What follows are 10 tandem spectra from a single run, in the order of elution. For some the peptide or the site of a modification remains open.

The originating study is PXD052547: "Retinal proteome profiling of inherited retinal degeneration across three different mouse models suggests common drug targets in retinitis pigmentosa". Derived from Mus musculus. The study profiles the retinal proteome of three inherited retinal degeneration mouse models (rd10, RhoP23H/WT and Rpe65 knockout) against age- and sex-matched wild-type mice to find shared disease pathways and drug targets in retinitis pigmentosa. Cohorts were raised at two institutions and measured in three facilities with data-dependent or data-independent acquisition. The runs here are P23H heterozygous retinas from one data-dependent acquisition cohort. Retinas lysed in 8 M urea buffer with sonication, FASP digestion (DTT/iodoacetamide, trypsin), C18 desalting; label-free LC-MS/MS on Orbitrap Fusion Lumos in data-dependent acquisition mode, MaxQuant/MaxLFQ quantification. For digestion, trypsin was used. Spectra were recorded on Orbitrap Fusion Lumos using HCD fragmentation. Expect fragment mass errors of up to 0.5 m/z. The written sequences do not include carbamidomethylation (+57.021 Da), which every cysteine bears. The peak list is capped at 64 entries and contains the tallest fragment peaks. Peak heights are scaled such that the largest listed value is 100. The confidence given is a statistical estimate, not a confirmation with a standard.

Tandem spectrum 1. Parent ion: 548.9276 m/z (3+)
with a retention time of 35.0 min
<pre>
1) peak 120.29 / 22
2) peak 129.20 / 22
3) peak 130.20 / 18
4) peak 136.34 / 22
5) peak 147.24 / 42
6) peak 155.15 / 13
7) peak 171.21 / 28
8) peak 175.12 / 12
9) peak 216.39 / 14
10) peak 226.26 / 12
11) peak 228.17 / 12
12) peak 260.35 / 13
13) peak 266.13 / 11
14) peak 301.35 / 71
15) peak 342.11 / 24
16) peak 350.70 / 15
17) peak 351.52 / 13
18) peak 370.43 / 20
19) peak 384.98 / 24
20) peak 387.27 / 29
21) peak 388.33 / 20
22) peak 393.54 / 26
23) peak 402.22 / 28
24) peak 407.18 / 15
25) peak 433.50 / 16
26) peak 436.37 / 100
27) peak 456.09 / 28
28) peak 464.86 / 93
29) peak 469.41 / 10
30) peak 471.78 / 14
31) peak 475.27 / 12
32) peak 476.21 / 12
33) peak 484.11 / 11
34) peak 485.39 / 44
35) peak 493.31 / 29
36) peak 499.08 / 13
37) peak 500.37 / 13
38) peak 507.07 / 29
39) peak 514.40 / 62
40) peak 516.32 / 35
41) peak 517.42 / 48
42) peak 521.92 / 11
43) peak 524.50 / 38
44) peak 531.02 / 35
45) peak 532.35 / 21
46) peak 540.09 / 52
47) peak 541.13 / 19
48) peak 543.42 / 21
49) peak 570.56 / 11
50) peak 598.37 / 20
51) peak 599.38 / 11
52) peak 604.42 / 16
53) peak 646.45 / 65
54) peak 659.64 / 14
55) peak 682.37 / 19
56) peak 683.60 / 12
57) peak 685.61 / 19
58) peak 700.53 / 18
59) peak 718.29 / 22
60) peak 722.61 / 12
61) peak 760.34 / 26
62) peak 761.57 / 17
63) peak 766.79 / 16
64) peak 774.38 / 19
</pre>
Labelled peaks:
136.34,immonium Y
147.24,y1
301.35,y3
350.70,b6²⁺
402.22,y4
516.32,b4 or y10²⁺
646.45,y6
682.37,b6-H2O
700.53,b6
760.34,y7
Match: SYHQPSLANDETPGK with an M+1 precursor
Confidence: almost certain
Formula: C70H106N20O26
Intensity explained: 21%
Observed mass: 1643.761 Da (M+1 peak)

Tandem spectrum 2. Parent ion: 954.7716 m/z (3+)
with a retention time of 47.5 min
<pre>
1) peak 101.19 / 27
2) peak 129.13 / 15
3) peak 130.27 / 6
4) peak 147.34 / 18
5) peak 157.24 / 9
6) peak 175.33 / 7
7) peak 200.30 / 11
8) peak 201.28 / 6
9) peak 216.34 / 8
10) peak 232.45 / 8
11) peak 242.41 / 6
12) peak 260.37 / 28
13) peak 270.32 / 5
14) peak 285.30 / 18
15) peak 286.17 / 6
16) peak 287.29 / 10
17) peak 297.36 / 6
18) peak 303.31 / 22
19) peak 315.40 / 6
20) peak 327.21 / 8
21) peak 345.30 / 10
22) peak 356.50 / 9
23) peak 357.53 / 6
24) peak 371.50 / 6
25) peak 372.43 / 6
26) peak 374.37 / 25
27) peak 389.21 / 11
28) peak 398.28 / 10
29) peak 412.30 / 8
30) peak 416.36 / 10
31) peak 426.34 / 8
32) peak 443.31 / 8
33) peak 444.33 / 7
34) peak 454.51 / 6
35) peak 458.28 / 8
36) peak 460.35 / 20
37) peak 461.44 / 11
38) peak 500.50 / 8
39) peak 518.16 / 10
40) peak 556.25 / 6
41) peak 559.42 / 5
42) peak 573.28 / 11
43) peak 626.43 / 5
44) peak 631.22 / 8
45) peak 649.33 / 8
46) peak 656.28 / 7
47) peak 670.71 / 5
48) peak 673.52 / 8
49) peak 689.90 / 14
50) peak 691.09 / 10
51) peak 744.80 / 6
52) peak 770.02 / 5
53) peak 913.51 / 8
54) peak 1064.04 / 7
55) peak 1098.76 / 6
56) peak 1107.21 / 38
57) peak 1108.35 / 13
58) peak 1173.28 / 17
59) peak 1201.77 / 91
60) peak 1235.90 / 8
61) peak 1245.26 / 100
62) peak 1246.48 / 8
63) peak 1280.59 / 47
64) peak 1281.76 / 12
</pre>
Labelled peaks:
129.13,y1-H2O
147.34,y1
157.24,b2-H2O
175.33,b2
242.41,y2-H2O
260.37,y2
285.30,b3-H2O
303.31,b3
371.50,y3-H2O
374.37,b4
389.21,y3
460.35,y4
500.50,b6-H2O
518.16,b6
559.42,y5
649.33,b7
770.02,y13²⁺
913.51,y8
1064.04,y19²⁺
1098.76,y20-H2O²⁺
1107.21,y20²⁺
1173.28,y21²⁺
1201.77,y22²⁺
1245.26,y23²⁺
1280.59,y24²⁺
Match: SSQASGMSEQ[+0.9840]ASATCPPRDPEQVAELK
Confidence: highly likely
Formula: C115H188N34O47S2
Intensity explained: 62%
Observed mass: 2861.293 Da

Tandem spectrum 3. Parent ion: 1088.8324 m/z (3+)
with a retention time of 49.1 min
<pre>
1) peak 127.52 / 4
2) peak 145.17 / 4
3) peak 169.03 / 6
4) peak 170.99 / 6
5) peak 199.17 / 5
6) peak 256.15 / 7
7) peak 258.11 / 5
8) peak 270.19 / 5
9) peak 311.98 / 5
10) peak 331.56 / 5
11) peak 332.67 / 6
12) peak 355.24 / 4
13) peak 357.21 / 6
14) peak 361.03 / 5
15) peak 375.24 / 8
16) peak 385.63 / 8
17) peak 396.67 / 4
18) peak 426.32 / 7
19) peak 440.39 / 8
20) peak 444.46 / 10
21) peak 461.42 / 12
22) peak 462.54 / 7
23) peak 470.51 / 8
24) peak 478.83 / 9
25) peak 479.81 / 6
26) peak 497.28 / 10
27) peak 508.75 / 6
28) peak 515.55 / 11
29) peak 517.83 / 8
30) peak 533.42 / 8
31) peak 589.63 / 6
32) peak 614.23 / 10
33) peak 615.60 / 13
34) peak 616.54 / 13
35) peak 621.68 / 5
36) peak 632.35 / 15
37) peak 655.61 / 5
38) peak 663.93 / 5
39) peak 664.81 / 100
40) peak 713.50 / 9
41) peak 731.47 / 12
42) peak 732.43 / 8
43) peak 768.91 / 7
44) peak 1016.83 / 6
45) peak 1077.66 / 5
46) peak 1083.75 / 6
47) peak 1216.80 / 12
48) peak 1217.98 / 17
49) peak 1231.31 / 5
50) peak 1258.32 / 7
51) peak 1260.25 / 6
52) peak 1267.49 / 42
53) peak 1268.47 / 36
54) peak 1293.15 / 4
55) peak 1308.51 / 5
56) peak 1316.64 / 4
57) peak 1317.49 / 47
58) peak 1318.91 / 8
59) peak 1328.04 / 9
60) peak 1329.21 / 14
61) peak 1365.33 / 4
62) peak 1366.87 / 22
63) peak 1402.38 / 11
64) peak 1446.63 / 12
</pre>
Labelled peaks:
145.17,b2
375.24,b4
385.63,y3
444.46,b5-H2O
515.55,b6-H2O
533.42,b6
616.54,y11²⁺
632.35,b7
664.81,y12²⁺
713.50,b8-H2O
731.47,b8
1267.49,y23²⁺
1317.49,y24²⁺
1329.21,y12
1366.87,y25²⁺
1402.38,y26²⁺
Match: GSETSAVVTEEDDDDEDAAPPVIAPR[+0.9840]PDHTK
Confidence: less likely
Observed mass: 3263.475 Da

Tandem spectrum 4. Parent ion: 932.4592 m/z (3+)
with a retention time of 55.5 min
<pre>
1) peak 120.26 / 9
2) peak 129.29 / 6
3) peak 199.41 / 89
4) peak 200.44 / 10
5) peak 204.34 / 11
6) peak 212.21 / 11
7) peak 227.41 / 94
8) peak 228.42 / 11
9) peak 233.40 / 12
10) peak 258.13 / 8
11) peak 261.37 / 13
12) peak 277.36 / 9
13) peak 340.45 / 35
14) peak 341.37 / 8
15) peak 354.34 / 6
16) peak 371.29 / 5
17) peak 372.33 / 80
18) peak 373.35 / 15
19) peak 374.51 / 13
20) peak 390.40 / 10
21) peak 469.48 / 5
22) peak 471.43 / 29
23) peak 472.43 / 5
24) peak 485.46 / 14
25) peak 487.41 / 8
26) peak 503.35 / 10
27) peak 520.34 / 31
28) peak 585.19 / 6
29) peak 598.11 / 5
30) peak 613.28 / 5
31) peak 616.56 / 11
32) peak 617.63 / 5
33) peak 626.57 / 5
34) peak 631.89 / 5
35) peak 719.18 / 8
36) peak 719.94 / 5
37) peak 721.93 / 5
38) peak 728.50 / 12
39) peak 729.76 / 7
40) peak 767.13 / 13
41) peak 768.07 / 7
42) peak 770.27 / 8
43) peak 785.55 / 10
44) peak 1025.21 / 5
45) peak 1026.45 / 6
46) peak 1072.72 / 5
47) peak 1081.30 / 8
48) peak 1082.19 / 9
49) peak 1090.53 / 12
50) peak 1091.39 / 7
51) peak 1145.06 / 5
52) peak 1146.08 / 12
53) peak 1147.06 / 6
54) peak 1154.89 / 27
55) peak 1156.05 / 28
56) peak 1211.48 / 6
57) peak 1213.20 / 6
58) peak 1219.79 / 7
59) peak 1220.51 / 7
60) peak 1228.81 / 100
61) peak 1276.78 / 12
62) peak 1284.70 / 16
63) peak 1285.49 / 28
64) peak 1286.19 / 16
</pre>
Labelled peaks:
120.26,immonium F
129.29,y1-H2O
199.41,a2
227.41,b2
340.45,b3
469.48,b4-H2O
471.43,y4
472.43,y4 13C
487.41,b4
616.56,b5
617.63,b5 13C
626.57,y11²⁺
728.50,y6
767.13,y14²⁺
785.55,y7
1090.53,y19²⁺
1219.79,y21-H2O²⁺
1228.81,y21²⁺
1285.49,y22²⁺
Match: IIIFEQEN[+0.9840]FQGHSHELSGPCPNLK
Confidence: less likely
Alternatives: IIIFEQENFQ[+0.9840]GHSHELSGPCPNLK - less likely; IIIFEQENFQGHSHELSGPCPNLK with an M+1 precursor - less likely; IIIFEQ[+0.9840]ENFQGHSHELSGPCPNLK - less likely
Observed mass: 2794.356 Da

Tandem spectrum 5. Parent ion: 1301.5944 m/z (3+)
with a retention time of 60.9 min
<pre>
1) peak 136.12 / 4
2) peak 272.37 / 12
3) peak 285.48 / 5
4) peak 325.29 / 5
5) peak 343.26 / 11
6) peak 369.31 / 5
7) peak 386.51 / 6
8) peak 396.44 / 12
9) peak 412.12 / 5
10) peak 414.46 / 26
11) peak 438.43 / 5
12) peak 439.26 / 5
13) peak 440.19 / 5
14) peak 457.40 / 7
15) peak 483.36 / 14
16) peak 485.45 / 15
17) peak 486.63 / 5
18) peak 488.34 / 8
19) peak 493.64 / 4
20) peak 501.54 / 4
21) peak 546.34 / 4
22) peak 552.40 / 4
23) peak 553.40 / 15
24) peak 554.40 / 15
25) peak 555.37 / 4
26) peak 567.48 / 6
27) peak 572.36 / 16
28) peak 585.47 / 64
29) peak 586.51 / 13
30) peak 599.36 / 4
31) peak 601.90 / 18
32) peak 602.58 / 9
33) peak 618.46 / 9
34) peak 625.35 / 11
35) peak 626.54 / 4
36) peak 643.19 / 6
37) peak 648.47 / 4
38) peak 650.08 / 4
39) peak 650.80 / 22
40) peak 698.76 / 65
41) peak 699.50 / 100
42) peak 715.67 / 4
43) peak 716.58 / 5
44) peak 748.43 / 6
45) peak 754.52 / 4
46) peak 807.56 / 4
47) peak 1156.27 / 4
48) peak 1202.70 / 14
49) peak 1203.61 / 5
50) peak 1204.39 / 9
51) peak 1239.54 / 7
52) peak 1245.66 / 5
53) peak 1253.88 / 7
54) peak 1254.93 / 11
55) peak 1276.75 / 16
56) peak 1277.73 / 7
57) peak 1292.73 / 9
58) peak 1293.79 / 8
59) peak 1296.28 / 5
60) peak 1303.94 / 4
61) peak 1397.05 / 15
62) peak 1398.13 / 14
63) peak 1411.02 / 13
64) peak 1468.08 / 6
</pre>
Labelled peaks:
136.12,immonium Y
272.37,b3
325.29,b4-H2O
343.26,b4
396.44,b5-H2O
414.46,b5
457.40,a6
485.45,b6
486.63,b6 13C
488.34,y4
553.40,y9²⁺
567.48,y5-H2O
572.36,b7
585.47,y5
586.51,y5 13C
601.90,y10²⁺
625.35,b8-H2O
626.54,b8-H2O 13C
650.80,y11²⁺
748.43,y6
1202.70,y10
1203.61,y10 13C
1276.75,y22²⁺
1397.05,y12
1398.13,y12 13C
1411.02,y25²⁺
1468.08,y26²⁺
Match: AAEAAASAYYNPGNPHN[+0.9840]VYMPTSQPPPPPYYPPEDK
Confidence: about even
Alternatives: AAEAAASAYYNPGNPHNVYMPTSQ[+0.9840]PPPPPYYPPEDK - less likely; AAEAAASAYYNPGN[+0.9840]PHNVYMPTSQPPPPPYYPPEDK - less likely
Observed mass: 3901.761 Da

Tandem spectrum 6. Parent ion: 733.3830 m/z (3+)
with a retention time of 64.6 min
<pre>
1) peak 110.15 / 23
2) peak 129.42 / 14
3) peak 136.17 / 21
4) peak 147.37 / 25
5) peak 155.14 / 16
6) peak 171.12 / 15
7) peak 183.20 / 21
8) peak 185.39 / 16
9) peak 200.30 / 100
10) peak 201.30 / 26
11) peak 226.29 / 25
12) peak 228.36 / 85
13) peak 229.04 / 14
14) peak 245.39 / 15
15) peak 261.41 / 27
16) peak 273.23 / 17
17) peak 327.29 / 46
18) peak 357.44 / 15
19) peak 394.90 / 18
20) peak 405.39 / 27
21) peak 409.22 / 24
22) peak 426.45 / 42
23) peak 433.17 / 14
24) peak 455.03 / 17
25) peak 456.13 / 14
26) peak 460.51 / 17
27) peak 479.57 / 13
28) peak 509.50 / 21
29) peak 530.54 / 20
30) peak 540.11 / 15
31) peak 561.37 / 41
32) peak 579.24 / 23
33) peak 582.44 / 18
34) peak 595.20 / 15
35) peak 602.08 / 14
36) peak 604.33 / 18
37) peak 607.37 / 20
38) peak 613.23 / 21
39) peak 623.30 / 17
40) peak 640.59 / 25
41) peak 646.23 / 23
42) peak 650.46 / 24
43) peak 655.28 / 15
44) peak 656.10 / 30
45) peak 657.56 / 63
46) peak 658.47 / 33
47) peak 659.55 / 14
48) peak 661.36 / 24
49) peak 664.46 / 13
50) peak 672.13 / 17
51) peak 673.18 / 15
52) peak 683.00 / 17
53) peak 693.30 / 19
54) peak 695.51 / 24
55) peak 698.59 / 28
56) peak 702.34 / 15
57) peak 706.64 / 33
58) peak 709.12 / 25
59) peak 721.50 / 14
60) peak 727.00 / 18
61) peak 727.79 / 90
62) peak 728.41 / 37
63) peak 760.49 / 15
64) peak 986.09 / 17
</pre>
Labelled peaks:
110.15,immonium H
136.17,immonium Y
147.37,y1
200.30,a2
228.36,b2
327.29,b3
409.22,y3
530.54,b9-H2O²⁺
561.37,y9²⁺
683.00,y11²⁺
721.50,b6
727.79,precursor-H2O³⁺
986.09,y16²⁺
Match: NLVEQHIQDIVVHYTFN[+0.9840]K
Confidence: about even
Alternatives: NLVEQHIQ[+0.9840]DIVVHYTFNK - less likely; NLVEQHIQDIVVHYTFNK with an M+1 precursor - less likely
Observed mass: 2197.127 Da

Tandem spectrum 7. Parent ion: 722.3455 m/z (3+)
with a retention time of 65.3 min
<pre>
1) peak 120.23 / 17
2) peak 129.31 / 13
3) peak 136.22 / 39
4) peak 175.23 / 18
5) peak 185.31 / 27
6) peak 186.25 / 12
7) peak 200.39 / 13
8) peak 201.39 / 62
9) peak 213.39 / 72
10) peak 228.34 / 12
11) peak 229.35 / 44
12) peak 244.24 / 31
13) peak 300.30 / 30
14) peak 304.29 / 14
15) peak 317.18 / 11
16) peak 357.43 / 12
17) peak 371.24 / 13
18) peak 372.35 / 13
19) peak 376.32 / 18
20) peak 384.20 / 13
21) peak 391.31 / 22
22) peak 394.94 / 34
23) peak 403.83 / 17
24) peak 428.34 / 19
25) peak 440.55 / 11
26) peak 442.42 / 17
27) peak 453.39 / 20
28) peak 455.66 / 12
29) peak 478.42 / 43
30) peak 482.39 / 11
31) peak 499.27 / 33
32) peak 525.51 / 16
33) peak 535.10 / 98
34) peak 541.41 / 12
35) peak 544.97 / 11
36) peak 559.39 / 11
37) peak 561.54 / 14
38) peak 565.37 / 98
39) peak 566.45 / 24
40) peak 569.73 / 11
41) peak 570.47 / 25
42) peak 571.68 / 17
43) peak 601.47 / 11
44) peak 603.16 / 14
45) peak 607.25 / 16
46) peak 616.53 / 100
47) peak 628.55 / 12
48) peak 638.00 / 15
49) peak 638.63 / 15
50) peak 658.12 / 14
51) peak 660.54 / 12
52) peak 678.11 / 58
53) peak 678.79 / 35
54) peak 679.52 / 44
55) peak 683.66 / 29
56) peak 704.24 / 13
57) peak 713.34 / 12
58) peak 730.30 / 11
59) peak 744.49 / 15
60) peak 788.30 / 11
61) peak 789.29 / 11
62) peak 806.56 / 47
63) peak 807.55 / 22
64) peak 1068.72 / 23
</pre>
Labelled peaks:
175.23,y1
201.39,a2
229.35,b2
300.30,b3
304.29,y2
391.31,y3
403.83,y7²⁺
428.34,b4
453.39,y8²⁺
478.42,y4
499.27,b5
525.51,y10²⁺
565.37,y5
566.45,y5 13C
570.47,b6
660.54,y6-H2O
683.66,b7
806.56,y7
807.55,y7 13C
Match: DLAQAALSDTESGVQLSSSER with an M+1 precursor
Confidence: about even
Observed mass: 2164.015 Da (M+1 peak)

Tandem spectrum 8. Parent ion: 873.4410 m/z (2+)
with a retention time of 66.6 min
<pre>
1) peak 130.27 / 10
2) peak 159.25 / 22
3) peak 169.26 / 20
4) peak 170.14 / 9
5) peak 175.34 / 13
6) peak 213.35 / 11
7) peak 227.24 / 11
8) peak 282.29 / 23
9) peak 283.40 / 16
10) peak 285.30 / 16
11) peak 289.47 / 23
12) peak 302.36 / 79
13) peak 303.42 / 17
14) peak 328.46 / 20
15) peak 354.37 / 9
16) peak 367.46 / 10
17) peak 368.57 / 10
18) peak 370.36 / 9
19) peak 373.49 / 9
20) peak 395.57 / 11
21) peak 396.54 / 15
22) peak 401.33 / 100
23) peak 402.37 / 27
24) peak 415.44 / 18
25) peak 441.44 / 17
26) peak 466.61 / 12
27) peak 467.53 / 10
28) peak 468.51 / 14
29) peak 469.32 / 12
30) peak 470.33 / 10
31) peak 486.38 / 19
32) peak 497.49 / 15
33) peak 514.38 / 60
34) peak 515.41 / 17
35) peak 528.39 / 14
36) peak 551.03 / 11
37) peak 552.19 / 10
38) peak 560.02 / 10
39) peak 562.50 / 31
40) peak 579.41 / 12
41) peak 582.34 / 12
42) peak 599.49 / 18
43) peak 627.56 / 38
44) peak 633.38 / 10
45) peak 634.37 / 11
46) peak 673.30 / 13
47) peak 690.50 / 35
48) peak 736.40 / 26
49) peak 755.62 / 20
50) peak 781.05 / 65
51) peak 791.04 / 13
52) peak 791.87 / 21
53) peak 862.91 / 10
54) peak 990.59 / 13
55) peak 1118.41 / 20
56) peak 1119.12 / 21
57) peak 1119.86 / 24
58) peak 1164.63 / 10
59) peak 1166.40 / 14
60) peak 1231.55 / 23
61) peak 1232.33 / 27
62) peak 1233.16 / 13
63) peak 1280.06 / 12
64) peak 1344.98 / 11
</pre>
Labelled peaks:
175.34,y1
289.47,y2
302.36,b2
373.49,a3
401.33,b3
486.38,a4
514.38,b4
515.41,b4 13C
560.02,y9²⁺
562.50,y4
599.49,a5
627.56,b5
690.50,y5
755.62,b6
990.59,y8
1231.55,y10
1344.98,y11
Match: WDVLIQQATQCLNR with an M+1 precursor
Confidence: highly likely
Formula: C75H121N23O23S
Intensity explained: 41%
Observed mass: 1744.867 Da (M+1 peak)

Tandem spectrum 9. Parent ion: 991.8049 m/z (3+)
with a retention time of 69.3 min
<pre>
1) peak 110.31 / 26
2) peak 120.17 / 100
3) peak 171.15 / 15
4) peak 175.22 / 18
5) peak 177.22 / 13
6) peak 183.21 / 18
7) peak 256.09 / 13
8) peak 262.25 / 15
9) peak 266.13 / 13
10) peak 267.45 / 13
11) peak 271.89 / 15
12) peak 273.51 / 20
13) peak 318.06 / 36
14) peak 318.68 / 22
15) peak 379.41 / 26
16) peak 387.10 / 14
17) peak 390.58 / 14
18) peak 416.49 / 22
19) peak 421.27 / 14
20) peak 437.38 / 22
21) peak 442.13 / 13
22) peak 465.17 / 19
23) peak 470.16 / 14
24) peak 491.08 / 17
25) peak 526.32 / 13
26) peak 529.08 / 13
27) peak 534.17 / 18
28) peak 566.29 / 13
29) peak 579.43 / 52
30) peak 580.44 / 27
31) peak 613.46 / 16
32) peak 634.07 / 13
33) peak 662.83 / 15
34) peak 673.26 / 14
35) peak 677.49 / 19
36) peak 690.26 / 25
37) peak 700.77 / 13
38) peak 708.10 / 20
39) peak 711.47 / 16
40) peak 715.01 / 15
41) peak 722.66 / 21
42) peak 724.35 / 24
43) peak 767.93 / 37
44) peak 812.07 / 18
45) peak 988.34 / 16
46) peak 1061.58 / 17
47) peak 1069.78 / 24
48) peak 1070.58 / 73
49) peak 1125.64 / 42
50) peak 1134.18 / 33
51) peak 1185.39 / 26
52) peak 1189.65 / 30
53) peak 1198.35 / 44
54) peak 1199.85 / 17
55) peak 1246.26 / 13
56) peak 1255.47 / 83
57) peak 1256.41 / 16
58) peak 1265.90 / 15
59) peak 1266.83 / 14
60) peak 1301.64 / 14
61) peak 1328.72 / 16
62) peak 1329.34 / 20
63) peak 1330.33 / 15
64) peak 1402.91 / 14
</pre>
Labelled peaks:
110.31,immonium H
120.17,immonium F
171.15,b2
175.22,y1
318.06,b3
416.49,y3
437.38,a4
465.17,b4
579.43,y4 or b5
711.47,b12-H2O²⁺
988.34,y16²⁺
1069.78,y17²⁺ or b9
1265.90,y10
1266.83,y10 13C
Match: IGFFNQQYAEQLHMEETPTEYLQR with an M+1 precursor
Confidence: less likely
Alternatives: IGFFNQQYAEQLHMEETPTEYLQ[+0.9840]R - less likely; IGFFNQQ[+0.9840]YAEQLHMEETPTEYLQR - less likely; IGFFN[+0.9840]QQYAEQLHMEETPTEYLQR - less likely
Observed mass: 2972.393 Da (M+1 peak)

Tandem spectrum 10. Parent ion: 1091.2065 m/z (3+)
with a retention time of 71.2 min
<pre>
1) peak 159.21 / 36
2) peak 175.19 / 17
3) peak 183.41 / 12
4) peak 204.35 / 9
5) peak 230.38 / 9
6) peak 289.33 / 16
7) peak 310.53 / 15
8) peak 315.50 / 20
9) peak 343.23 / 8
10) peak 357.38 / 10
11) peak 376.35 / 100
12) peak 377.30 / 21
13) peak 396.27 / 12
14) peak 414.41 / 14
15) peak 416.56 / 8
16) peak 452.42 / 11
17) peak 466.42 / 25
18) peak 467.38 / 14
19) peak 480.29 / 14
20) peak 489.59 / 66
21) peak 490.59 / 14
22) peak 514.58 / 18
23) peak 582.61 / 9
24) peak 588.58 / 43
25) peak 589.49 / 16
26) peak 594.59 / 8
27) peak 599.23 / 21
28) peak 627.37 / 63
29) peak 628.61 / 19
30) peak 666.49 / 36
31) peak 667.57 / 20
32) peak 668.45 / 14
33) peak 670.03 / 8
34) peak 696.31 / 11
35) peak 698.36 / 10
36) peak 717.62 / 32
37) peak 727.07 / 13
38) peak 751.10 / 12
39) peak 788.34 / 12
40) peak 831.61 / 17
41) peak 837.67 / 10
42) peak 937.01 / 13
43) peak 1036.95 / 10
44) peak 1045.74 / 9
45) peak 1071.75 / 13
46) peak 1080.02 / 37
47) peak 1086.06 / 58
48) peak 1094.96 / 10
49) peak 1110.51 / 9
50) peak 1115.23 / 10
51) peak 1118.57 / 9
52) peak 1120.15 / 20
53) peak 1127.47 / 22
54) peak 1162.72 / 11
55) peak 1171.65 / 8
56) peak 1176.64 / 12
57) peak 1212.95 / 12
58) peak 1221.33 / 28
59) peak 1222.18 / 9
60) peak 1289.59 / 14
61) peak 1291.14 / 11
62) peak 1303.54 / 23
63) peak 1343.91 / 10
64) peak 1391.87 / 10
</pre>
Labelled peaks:
159.21,immonium W
175.19,y1
289.33,y2
343.23,b3
376.35,y3
377.30,y3 13C
416.56,y7²⁺
452.42,a4
480.29,b4
489.59,y4
490.59,y4 13C
588.58,y5
589.49,y5 13C
627.37,b5
717.62,y6
831.61,y7
837.67,b7
1118.57,y20²⁺
1289.59,y11
1391.87,b25²⁺
Match: LNDHFPLVVWQTGSGTQTNMNVNEVISNR with an M+1 precursor
Confidence: more likely than not
Alternatives: LNDHFPLVVWQTGSGTQTNMN[+0.9840]VNEVISNR - less likely
Observed mass: 3270.598 Da (M+1 peak)